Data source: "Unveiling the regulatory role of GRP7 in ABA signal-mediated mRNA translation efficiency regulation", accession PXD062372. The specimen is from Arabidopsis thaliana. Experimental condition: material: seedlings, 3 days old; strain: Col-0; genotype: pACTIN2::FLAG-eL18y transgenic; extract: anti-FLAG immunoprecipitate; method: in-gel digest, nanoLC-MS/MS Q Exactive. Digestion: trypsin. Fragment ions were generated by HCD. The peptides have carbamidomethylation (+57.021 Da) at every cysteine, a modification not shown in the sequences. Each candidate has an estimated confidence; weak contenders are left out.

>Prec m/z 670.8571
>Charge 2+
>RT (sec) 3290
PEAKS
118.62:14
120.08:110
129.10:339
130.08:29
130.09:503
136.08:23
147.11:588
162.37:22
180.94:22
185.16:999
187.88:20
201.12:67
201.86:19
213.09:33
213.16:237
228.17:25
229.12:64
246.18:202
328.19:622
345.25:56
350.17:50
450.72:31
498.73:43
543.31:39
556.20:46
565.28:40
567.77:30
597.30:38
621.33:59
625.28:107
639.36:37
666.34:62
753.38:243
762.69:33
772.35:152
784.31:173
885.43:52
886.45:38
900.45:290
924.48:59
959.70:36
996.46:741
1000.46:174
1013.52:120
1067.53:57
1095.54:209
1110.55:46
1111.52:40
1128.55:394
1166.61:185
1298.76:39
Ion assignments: y1 = 147.11 | y2 = 246.18 | y3 = 345.25 | y6 = 666.34 | y7 = 753.38 | y8 = 900.45 | y8++ = 450.72 | y9 = 1013.52 | y10 = 1128.55 | y11++ = 621.33 | b2 = 213.16 | b3 = 328.19 | b9 = 996.46 | b10 = 1095.54 | y1-H2O = 129.10 | y1-NH3 = 130.09 | y2-H2O = 228.17 | y10-H2O = 1110.55 | y10-NH3 = 1111.52 | a2 = 185.16 | a10 = 1067.53 | internal ID-CO = 201.12 | internal ID = 229.12 | F immonium = 120.08
Leading candidate: VIDLFSSPDVVK with a sodium ion in place of a proton (+21.982 Da); the site is not settled (very likely)
Neutral mass: 1339.700 Da